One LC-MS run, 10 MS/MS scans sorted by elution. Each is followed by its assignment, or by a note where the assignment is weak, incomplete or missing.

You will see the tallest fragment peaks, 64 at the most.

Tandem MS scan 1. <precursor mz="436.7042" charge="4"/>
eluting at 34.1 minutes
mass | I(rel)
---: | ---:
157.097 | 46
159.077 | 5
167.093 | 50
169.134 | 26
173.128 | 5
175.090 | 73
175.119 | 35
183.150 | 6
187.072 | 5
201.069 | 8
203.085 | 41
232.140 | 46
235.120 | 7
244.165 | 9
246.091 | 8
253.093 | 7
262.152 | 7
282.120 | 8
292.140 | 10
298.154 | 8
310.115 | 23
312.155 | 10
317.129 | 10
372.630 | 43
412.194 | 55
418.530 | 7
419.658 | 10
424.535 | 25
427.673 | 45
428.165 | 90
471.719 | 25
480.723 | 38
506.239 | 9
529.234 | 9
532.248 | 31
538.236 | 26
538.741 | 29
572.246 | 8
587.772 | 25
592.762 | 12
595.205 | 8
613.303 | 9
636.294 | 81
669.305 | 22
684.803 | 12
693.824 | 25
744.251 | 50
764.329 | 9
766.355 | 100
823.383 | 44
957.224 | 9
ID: unknown
Precursor neutral mass: 1742.788 Da

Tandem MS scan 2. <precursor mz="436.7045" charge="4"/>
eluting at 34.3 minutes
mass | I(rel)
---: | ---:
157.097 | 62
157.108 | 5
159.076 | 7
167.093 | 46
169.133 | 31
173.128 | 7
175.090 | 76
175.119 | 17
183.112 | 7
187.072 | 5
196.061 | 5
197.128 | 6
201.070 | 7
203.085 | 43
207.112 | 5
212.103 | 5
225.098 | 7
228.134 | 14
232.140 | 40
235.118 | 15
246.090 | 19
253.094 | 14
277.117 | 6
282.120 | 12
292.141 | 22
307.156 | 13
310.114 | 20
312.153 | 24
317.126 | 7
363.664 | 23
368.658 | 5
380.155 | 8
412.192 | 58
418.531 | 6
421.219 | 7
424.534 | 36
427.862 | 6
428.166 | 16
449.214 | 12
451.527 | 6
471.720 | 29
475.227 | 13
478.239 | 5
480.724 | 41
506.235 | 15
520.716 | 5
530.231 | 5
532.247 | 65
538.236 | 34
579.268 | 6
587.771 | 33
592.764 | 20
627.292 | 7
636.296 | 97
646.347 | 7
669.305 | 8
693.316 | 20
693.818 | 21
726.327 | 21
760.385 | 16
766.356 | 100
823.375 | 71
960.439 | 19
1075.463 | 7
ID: GVAMNPVDHPH[Carbamidomethyl]GGGEGR - 0.70
Precursor neutral mass: 1742.789 Da
Peak annotations:
m/z 175.119: y1 +R
m/z 232.140: y2 +G
m/z 475.227: y5 +GGE
m/z 532.247: y6 +G
m/z 726.327: y7 +H[Carbamidomethyl]
m/z 363.664: y7 2+
m/z 823.375: y8 +P
m/z 412.192: y8 2+
m/z 960.439: y9 +H
m/z 480.724: y9 2+
m/z 1075.463: y10 +D
m/z 538.236: y10 2+
m/z 587.771: y11 2+ +V
m/z 636.296: y12 2+ +P
m/z 424.534: y12 3+
m/z 693.316: y13 2+ +N
m/z 157.097: b2 +GV
m/z 228.134: b3 +A
m/z 157.108: y1-H2O
m/z 471.720: y9-H2O 2+
m/z 627.292: y12-H2O 2+
m/z 766.356: b8-H2O
m/z 159.076: int GE-CO
m/z 169.133: int PV-CO
m/z 175.090: int AM-CO
m/z 187.072: int GE
m/z 197.128: int PV
m/z 203.085: int AM
m/z 212.103: int NP
m/z 225.098: int DH-CO
m/z 235.118: int HP
m/z 246.090: int MN
m/z 253.094: int DH
m/z 292.141: int PH[Carbamidomethyl]
m/z 312.153: int PVD
m/z 317.126: int AMN
m/z 449.214: int PVDH
m/z 693.818: y13 2+ isotope

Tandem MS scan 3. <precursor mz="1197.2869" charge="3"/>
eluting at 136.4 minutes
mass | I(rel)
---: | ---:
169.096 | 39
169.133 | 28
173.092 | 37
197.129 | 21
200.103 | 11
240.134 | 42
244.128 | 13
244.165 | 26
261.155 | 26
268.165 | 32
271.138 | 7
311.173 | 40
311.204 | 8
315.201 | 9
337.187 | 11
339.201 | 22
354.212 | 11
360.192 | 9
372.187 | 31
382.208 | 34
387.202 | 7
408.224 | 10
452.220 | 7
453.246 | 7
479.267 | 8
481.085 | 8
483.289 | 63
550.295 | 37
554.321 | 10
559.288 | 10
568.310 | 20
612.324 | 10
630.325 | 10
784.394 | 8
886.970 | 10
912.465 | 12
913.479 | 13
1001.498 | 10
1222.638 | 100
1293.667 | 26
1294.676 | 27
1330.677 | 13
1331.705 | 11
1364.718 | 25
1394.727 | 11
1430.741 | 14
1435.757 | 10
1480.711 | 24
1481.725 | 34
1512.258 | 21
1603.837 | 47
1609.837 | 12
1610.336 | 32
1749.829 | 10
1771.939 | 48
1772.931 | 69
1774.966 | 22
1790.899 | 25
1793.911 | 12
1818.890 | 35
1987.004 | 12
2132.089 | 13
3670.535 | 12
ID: unknown
Precursor neutral mass: 3588.839 Da

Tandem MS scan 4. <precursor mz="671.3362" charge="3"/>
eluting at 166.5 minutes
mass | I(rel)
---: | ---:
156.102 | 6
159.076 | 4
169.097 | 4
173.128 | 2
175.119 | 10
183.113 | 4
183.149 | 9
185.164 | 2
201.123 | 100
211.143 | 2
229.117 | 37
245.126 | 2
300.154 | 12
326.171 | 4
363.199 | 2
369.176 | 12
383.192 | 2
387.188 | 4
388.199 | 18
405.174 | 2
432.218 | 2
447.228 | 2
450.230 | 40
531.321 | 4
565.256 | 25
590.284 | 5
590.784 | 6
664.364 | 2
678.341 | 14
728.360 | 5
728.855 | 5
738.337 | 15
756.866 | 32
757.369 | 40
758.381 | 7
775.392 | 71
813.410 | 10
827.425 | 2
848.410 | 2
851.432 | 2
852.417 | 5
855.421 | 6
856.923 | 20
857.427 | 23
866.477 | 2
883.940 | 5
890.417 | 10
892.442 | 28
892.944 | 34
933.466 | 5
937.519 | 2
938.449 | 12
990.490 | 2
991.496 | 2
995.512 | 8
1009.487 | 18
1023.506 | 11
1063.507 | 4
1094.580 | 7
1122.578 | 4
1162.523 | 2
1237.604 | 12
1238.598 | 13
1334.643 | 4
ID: no confident match
Precursor neutral mass: 2010.987 Da

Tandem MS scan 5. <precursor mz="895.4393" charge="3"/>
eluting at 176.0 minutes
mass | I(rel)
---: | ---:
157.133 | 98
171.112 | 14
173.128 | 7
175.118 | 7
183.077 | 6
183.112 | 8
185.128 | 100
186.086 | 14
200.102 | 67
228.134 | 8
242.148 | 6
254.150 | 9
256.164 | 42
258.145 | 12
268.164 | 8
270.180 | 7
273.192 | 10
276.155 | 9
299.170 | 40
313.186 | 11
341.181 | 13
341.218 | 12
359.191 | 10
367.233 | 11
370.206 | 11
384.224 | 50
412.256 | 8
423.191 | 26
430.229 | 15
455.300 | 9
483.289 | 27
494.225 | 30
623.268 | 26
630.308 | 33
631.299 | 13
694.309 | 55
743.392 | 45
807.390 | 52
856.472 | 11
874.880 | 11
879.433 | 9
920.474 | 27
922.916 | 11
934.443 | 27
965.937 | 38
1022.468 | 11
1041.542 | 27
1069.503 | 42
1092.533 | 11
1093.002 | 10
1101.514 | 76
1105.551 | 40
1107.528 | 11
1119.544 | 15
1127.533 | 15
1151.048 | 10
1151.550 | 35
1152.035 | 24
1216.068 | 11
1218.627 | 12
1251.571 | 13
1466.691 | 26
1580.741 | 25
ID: AIAQVGTISANSDESIGQIIAEAM[Oxidation]EK + a sodium ion in place of a proton (+21.982 Da) (site open) - 0.90
Protein match: Chaperonin GroEL (groEL, P30718) | Precursor neutral mass: 2683.296 Da
Peak annotations:
m/z 276.155: y2 +EK
m/z 423.191: y3 +M[Oxidation]
m/z 494.225: y4 +A
m/z 623.268: y5 +E
m/z 694.309: y6 +A
m/z 807.390: y7 +I
m/z 920.474: y8 +I
m/z 1105.551: y10 +GQ
m/z 1218.627: y11 +I
m/z 965.937: y18 2+
m/z 1022.468: y19 2+ +I
m/z 1101.514: y21 2+ +GT
m/z 1151.048: y22 2+ +V
m/z 185.128: b2 +AI
m/z 256.164: b3 +A
m/z 384.224: b4 +Q
m/z 483.289: b5 +V
m/z 1466.691: b15
m/z 258.145: y2-H2O
m/z 359.191: y3-CH4SO
m/z 430.229: y4-CH4SO
m/z 630.308: y6-CH4SO
m/z 743.392: y7-CH4SO
m/z 856.472: y8-CH4SO
m/z 1093.002: y21-NH3 2+
m/z 157.133: a2
m/z 455.300: a5
m/z 171.112: int IG
m/z 186.086: int AN
m/z 200.102: int AQ
m/z 228.134: int QV
m/z 242.148: int QI
m/z 299.170: int AQV
m/z 313.186: int IAQ
m/z 412.256: int IAQV

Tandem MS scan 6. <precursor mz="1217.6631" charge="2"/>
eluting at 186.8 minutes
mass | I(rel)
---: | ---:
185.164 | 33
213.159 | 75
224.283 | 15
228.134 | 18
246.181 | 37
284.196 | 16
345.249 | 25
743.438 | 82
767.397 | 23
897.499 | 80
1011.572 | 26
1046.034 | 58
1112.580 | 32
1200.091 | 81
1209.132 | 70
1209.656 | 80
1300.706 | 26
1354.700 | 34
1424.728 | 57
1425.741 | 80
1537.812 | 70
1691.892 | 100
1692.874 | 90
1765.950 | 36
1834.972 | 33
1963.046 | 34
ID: VLAESGLNIIAATSLTDAAQQVVK plus a sodium ion in place of a proton (+21.982 Da), site not determined - 0.40
Precursor neutral mass: 2433.312 Da
Peak annotations:
m/z 246.181: y2 +VK
m/z 345.249: y3 +V
m/z 743.438: y7
m/z 1424.728: y14
m/z 1537.812: y15 +I
m/z 213.159: b2 +VL
m/z 284.196: b3 +A
m/z 897.499: b9
m/z 1691.892: b17
m/z 767.397: b8-NH3
m/z 185.164: a2
m/z 1209.132: precursor-NH3 2+
m/z 228.134: int LN
m/z 1425.741: y14 isotope

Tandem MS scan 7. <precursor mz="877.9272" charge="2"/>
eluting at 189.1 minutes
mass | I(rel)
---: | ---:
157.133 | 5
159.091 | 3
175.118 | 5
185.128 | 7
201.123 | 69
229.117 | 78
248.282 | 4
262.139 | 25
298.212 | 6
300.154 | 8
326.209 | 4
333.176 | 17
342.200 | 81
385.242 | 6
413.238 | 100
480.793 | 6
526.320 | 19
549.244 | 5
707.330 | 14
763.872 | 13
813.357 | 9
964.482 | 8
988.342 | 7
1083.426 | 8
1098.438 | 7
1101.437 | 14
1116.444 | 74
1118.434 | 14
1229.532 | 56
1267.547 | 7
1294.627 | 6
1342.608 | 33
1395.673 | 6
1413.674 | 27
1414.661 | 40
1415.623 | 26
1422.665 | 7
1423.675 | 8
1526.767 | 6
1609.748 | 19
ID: DIIAILGMDELSEADK and a sodium ion in place of a proton (+21.982 Da), position not fixed by the fragments - 0.90
Protein match: ATP synthase subunit beta (atpD, Q9HT20) | Precursor neutral mass: 1753.840 Da
Peak annotations:
m/z 262.139: y2 +DK
m/z 333.176: y3 +A
m/z 549.244: y5 +SE
m/z 813.357: y7 +E[Cation:Na]L
m/z 1116.444: y10 +GMD
m/z 1229.532: y11 +L
m/z 1342.608: y12 +I
m/z 707.330: y13 2+ +A
m/z 763.872: y14 2+ +I
m/z 229.117: b2 +DI
m/z 342.200: b3 +I
m/z 413.238: b4 +A
m/z 526.320: b5 +I
m/z 1422.665: b13
m/z 1098.438: y10-H2O
m/z 201.123: a2
m/z 385.242: a4
m/z 157.133: int IA-CO
m/z 185.128: int IA
m/z 298.212: int IIA
m/z 1423.675: b13 isotope

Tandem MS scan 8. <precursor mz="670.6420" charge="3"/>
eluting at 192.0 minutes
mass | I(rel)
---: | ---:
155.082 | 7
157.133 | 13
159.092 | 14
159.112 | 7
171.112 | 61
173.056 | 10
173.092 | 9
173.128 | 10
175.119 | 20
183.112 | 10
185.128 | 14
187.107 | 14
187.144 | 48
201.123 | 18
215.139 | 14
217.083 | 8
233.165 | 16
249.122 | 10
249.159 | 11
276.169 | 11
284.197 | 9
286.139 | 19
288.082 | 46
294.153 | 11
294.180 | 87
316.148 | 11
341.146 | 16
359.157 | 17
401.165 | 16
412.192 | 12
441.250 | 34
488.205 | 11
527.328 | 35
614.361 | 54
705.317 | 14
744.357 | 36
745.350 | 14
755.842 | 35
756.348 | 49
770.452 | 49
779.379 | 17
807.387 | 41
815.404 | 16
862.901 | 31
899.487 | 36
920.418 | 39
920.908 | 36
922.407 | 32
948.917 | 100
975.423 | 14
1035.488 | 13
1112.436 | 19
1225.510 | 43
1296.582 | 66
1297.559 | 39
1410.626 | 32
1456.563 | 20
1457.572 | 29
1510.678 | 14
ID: LGDDVTLALDC[Carbamidomethyl]ASSEFFK and a sodium ion in place of a proton (+21.982 Da), position not fixed by the fragments - 0.90
Protein match: Enolase (eno, Q9HXZ5) | Precursor neutral mass: 2008.904 Da
Peak annotations:
m/z 294.180: y2 +FK
m/z 441.250: y3 +F
m/z 744.357: y6 +SSE
m/z 815.404: y7 +A
m/z 975.423: y8 +C[Carbamidomethyl]
m/z 1112.436: y9 +D[Cation:Na]
m/z 1225.510: y10 +L
m/z 705.317: y12 2+ +LA
m/z 1510.678: y13 +T
m/z 755.842: y13 2+
m/z 862.901: y15 2+ +DV
m/z 920.418: y16 2+ +D
m/z 948.917: y17 2+ +G
m/z 171.112: b2 +LG
m/z 286.139: b3 +D
m/z 401.165: b4 +D
m/z 1035.488: b10
m/z 276.169: y2-H2O
m/z 288.082: int GDD
m/z 316.148: int DVT
m/z 756.348: y13 2+ isotope

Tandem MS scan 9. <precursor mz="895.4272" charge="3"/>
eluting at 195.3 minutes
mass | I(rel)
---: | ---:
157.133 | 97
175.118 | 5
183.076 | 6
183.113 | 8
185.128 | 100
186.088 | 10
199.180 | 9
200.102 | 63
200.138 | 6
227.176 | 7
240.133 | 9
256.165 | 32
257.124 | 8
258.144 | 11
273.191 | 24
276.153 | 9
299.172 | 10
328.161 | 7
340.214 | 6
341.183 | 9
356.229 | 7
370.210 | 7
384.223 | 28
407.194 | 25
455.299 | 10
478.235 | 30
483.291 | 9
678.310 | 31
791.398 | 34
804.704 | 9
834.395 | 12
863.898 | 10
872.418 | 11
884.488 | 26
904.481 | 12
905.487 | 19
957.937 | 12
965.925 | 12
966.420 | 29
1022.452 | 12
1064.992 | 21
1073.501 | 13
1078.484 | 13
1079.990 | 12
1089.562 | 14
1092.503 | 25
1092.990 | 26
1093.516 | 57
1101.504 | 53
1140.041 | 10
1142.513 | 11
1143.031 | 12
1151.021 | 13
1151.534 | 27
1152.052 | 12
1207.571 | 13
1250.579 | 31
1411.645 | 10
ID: AIAQVGTISANSDESIGQIIAEAMEK plus a calcium ion in place of two protons (+37.947 Da), site not determined - 0.90
Protein match: Chaperonin GroEL (groEL, P30718) | Precursor neutral mass: 2683.260 Da
Peak annotations:
m/z 276.153: y2 +EK
m/z 407.194: y3 +M
m/z 478.235: y4 +A
m/z 678.310: y6 +AE
m/z 791.398: y7 +I
m/z 904.481: y8 +I
m/z 1089.562: y10 +GQ
m/z 965.925: y18 2+
m/z 1022.452: y19 2+ +I
m/z 1101.504: y21 2+ +GT
m/z 1151.021: y22 2+ +V
m/z 1250.579: y24 2+ +AQ
m/z 185.128: b2 +AI
m/z 256.165: b3 +A
m/z 384.223: b4 +Q
m/z 483.291: b5 +V
m/z 258.144: y2-H2O
m/z 1092.503: y21-H2O 2+
m/z 1092.990: y21-NH3 2+
m/z 1142.513: y22-NH3 2+
m/z 157.133: a2
m/z 356.229: a4
m/z 455.299: a5
m/z 186.088: int AN
m/z 199.180: int II-CO
m/z 200.102: int AQ
m/z 227.176: int II
m/z 299.172: int AQV

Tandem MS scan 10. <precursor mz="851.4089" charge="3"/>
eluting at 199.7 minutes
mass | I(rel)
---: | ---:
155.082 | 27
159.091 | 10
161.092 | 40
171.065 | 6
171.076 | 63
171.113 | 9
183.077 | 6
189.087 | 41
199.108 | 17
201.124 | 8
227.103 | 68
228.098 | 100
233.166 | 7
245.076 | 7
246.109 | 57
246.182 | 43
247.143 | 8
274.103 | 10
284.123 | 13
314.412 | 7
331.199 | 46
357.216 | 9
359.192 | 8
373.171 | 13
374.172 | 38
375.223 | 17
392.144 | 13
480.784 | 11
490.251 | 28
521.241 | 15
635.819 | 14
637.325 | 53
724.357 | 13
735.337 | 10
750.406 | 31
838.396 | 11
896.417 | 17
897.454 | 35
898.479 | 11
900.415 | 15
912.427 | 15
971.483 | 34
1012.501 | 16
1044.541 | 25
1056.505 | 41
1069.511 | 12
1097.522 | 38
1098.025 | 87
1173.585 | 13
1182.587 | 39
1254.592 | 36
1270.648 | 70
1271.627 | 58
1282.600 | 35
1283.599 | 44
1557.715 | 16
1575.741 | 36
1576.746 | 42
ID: STGIGDTVFVGPEPEFFIFDEVK with a sodium ion in place of a proton (+21.982 Da); the site is not settled - 0.90
Protein match: Glutamine synthetase (glnA, Q9HU65) | Precursor neutral mass: 2551.205 Da
Peak annotations:
m/z 246.182: y2 +VK
m/z 375.223: y3 +E
m/z 490.251: y4 +D
m/z 637.325: y5 +F
m/z 750.406: y6 +I
m/z 897.454: y7 +F
m/z 1044.541: y8 +F
m/z 1173.585: y9 +E
m/z 1270.648: y10 +P
m/z 635.819: y10 2+
m/z 1097.522: y19 2+
m/z 1182.587: y21 2+ +GI
m/z 189.087: b2 +ST
m/z 246.109: b3 +G
m/z 359.192: b4 +I
m/z 900.415: b9
m/z 1056.505: b11 +VG
m/z 1282.600: b13 +PE
m/z 357.216: y3-H2O
m/z 171.076: b2-H2O
m/z 228.098: b3-H2O
m/z 735.337: b8-H2O
m/z 161.092: a2
m/z 331.199: a4
m/z 1254.592: a13
m/z 155.082: int GP
m/z 171.113: int GI
m/z 199.108: int PE-CO
m/z 201.124: int TV
m/z 227.103: int PE
m/z 245.076: int DE
m/z 247.143: int VF
m/z 284.123: int GPE
m/z 374.172: int PEF
m/z 392.144: int FDE
m/z 521.241: int PEFF
m/z 1098.025: y19 2+ isotope
m/z 1283.599: b13 isotope

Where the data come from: The sample was taken from Pseudomonas aeruginosa PAO1. Conditions of this sample: material: cells; medium: M9 minimal medium; time: 16 h (mid-log phase). Digestion of the proteins employed trypsin. The spectra were recorded on Q Exactive.